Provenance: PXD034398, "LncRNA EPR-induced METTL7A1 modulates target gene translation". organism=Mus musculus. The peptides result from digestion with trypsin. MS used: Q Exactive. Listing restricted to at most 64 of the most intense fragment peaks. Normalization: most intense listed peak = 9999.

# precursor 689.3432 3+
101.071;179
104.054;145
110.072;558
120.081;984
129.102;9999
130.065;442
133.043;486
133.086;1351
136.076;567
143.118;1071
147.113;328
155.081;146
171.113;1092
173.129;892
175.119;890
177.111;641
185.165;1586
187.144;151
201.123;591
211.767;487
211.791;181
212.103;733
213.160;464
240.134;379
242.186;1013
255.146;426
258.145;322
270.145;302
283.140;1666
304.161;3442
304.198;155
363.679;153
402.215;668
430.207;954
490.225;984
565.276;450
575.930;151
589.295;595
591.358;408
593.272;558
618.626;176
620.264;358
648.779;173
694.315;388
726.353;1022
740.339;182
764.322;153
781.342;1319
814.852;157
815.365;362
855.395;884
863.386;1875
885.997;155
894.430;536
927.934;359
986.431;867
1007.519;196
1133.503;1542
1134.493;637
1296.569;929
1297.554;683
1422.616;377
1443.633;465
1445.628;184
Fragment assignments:
mz,ion
175.119,y1
304.161,y2
490.225,y4
589.295,y5
726.353,y6
363.679,y6^2
855.395,y7
986.431,y8
1133.503,y9
1296.569,y10
1443.633,y11
863.386,y15^2
575.930,y15^3
618.626,y16^3
213.160,b2
185.165,a2
212.103,internal PGG
283.140,internal PGGA
430.207,internal PGGAF
593.272,internal PGGAFY
104.054,imm(M)
110.072,imm(H)
120.081,imm(F)
136.076,imm(Y)
Top hit: VLKPGGAFYFMEHVADER (confident)
Mods: none; Precursor error: -0.7 ppm; Backbone bonds with an ion: 12 of 17; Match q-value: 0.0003; From protein: UbiE1 (Tmt1a, Q1XG79); Taxon: Mus musculus